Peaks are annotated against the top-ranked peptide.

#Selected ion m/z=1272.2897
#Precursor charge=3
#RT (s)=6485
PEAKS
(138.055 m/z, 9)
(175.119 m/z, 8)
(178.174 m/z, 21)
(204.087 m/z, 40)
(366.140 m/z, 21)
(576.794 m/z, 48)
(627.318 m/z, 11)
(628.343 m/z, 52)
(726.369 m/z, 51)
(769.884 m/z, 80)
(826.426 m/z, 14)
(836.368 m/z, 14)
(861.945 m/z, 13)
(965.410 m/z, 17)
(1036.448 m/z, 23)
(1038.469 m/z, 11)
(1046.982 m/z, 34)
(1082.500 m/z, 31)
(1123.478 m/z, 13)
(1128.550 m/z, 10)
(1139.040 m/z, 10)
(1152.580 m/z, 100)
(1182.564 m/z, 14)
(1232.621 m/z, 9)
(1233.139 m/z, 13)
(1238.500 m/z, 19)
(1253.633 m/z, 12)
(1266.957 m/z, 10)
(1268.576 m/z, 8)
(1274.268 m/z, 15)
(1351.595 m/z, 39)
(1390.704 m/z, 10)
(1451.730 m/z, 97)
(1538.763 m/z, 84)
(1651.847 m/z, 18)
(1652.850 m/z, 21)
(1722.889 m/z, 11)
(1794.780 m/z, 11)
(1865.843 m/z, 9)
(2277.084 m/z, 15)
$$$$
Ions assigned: y1 at 175.119; y6 at 628.343; y11 at 1152.580; y11++ at 576.794; y12 at 1253.633; y12++ at 627.318; y14 at 1451.730; y14++ at 726.369; y15 at 1538.763; y15++ at 769.884; y16 at 1651.847; y16++ at 826.426; y17 at 1722.889; y17++ at 861.945; y24++ at 1232.621; b7 at 836.368; b8 at 965.410; b9 at 1036.448; b10 at 1123.478; b11 at 1238.500; b12 at 1351.595; b16 at 1794.780; b17 at 1865.843; b21 at 2277.084; y16 13C at 1652.850
Hits:
1) TLYEEAEEASDISQQ(deam)VANLAISPTTPGPSWPGDALR (prob. 50%)
2) TLYEEAEEASDISQ(deam)QVANLAISPTTPGPSWPGDALR (prob. 35%)
3) TLYEEAEEASDISQQVAN(deam)LAISPTTPGPSWPGDALR (prob. 5%)
4) something else (prob. 10%)
The fragments leave the site open.
Protein: Neurochondrin (Ncdn, Q9Z0E0)
Position in protein: 427-462
Organism: Mus musculus

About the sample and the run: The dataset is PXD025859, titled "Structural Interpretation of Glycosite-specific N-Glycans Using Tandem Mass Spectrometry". Conditions of this sample: organism: Mus musculus; material: brain; treatment: sialidase. Protein digestion was performed with trypsin. Acquisition: HCD on Orbitrap Fusion Lumos.